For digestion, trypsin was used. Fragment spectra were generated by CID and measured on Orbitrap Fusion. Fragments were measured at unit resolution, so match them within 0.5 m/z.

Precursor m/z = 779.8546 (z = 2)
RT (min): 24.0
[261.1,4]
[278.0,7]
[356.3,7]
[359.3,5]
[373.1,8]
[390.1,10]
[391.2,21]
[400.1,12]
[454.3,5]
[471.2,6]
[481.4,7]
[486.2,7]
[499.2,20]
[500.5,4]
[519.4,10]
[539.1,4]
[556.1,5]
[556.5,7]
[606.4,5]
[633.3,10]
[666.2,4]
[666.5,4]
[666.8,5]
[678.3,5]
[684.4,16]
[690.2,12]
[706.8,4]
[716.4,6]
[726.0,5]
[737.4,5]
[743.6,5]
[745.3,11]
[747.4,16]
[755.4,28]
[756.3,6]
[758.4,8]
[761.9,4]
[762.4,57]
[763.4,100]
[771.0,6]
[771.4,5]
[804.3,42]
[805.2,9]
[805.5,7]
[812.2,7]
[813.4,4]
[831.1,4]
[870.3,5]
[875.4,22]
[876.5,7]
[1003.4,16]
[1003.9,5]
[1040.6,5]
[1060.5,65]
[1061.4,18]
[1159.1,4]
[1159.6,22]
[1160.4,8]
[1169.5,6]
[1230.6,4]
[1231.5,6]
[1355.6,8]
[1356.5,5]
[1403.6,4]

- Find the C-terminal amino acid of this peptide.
  K (lysine).

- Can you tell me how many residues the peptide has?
  It has 20 residues.

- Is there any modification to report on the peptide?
  None.

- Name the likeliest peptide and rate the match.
  GEAAAVGGAAGGGGGEGEGK
Confidence in the match: 0.99

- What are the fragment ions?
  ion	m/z
y(14)	1060.5
y(10)	804.3
b(10)	755.4
y(15)	1159.6
y(11)	875.4
b(6)	499.2
y(14) 13C	1061.4
b(9)	684.4
y(9)	747.4
y(13)	1003.4
y(8)	690.2
b(5)	400.1
y(4)	390.1
y(7)	633.3
y(5)	519.4
y(10) 13C	805.2
y(4)-17	373.1
y(15) 13C	1160.4
b(11)	812.2
y(11) 13C	876.5
b(6)-18	481.4
p-18^2	771.0
a(6)	471.2
b(10) 13C	756.3
b(16)	1169.5
b(10)-18	737.4
b(7)	556.1
b(15)	1040.6
y(16)	1230.6
b(11) 13C	813.4

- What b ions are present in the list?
  b5, b6, b7, b9, b10, b11, b15 and b16.